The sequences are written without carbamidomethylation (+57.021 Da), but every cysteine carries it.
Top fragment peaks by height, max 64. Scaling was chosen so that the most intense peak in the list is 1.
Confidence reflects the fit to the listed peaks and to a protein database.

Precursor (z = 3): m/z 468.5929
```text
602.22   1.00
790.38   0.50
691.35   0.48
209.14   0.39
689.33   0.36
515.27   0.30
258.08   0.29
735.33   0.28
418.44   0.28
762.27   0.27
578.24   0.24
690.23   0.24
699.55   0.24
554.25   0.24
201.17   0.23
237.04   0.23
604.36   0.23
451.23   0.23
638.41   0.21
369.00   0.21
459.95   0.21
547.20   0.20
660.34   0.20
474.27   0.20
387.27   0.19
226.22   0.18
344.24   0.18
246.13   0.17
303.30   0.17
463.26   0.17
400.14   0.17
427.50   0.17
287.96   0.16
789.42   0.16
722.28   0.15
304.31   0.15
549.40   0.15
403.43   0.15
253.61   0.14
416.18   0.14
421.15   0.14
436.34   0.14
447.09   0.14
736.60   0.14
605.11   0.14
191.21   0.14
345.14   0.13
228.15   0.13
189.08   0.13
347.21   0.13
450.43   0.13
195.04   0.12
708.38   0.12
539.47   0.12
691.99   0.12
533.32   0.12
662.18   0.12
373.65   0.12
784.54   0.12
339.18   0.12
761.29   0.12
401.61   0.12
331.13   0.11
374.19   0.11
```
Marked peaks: {"209.14": "b2-NH3", "226.22": "b2", "303.30": "y2", "401.61": "y7++ or b7++", "474.27": "b4", "515.27": "y4", "539.47": "y9++", "602.22": "y5 or b5", "638.41": "y11++", "689.33": "y6"}
Candidate: KPTFQLSSPDRK
Estimated probability: 0.99
Chemical formula: C62H102N18O19
Calculated monoisotopic mass: 1402.7569 Da
Error: +0.0 ppm
Share of listed intensity explained: 24%
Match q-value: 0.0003
Protein match: Deoxynucleotidyltransferase terminal-interacting protein 2 (Dnttip2, Q8R2M2)
Residues: 346-357
Organism: Mus musculus

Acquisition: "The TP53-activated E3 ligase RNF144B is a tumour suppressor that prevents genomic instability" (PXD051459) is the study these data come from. Sample from Mus musculus. Sample details: material: oncogene-expressing (E1A, HRas G12V) mouse embryonic fibroblasts; genotype: Rnf144b knockdown (shRNA); medium: DMEM with 10% FBS. The proteins were cleaved with trypsin. Instrument: Orbitrap Eclipse (fragmentation by HCD). Expect fragment mass errors of up to 0.5 m/z.